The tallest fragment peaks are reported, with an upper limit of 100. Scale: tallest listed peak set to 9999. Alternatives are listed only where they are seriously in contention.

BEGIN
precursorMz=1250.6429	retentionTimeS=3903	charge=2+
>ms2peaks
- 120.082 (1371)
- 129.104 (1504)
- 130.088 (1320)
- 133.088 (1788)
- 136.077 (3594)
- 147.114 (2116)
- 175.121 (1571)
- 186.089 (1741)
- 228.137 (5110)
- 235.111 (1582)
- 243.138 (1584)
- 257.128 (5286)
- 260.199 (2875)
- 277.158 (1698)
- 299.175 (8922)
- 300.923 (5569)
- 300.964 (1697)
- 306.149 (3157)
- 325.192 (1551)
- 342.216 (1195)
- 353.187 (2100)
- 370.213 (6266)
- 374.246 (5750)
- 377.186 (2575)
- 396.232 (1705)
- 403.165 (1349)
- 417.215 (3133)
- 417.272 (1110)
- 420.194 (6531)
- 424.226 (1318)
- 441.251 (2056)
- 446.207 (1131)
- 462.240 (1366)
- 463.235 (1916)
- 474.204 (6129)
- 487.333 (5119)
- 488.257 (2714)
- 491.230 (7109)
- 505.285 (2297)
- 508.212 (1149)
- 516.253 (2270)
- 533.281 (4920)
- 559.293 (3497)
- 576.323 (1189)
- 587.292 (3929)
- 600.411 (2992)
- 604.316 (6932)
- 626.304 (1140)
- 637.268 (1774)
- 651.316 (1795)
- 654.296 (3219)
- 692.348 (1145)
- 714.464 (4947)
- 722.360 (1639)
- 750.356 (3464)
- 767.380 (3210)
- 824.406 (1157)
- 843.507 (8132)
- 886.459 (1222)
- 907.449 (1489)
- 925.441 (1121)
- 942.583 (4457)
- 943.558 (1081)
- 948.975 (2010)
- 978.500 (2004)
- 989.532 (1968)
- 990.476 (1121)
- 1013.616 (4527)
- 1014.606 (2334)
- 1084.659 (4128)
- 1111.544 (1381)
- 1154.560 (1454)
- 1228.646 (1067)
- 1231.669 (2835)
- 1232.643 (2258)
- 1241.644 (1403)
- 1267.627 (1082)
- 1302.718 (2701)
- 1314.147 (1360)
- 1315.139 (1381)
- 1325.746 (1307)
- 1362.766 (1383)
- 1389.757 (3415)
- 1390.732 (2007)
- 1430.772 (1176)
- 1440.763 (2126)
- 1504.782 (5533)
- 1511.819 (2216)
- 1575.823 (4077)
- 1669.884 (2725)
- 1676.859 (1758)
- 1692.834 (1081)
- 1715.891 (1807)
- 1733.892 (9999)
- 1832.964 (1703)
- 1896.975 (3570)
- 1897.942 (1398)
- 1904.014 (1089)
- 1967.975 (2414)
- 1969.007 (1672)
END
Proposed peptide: INAAYAYGTADSAM(ox)AAVENLLNIK (high)
Share of listed intensity explained: 65%
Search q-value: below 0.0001
Neutral mass: 2499.271 Da
Stretches of unproven order: I1-N2
Fragment annotation: 147.114 [y1] | 260.199 [y2] | 374.246 [y3] | 487.333 [y4] | 600.411 [y5] | 714.464 [y6] | 843.507 [y7] | 942.583 [y8] | 1013.616 [y9] | 1084.659 [y10] | 1231.669 [y11] | 1302.718 [y12] | 1389.757 [y13] | 1504.782 [y14] | 1575.823 [y15] | 1676.859 [y16] | 1733.892 [y17] | 1896.975 [y18] | 948.975 [y18++] | 1967.975 [y19] | 228.137 [b2] | 299.175 [b3] | 370.213 [b4] | 533.281 [b5] | 604.316 [b6] | 767.380 [b7] | 824.406 [b8] | 925.441 [b9] | 129.104 [y1-H2O] | 130.088 [y1-NH3] | 1511.819 [y15-CH4SO] | 1669.884 [y17-CH4SO] | 1715.891 [y17-H2O] | 1832.964 [y18-CH4SO] | 353.187 [b4-NH3] | 516.253 [b5-NH3] | 587.292 [b6-NH3] | 750.356 [b7-NH3] | 907.449 [b9-H2O] | 342.216 [a4] | 505.285 [a5] | 576.323 [a6] | 1241.644 [precursor-H2O++] | 186.089 [internal NA] | 235.111 [internal AY] | 257.128 [internal NAA] | 306.149 [internal AAY] | 377.186 [internal AAYA] | 420.194 [internal NAAY] | 136.077 [imm(Y)]

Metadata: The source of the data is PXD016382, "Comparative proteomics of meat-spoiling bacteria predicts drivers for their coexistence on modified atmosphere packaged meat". Sample details: material: bacterial cells; medium: meat simulation medium; time: exponential growth phase. Digestion: trypsin. Fragmentation was carried out by HCD, with Q Exactive HF-X as the instrument.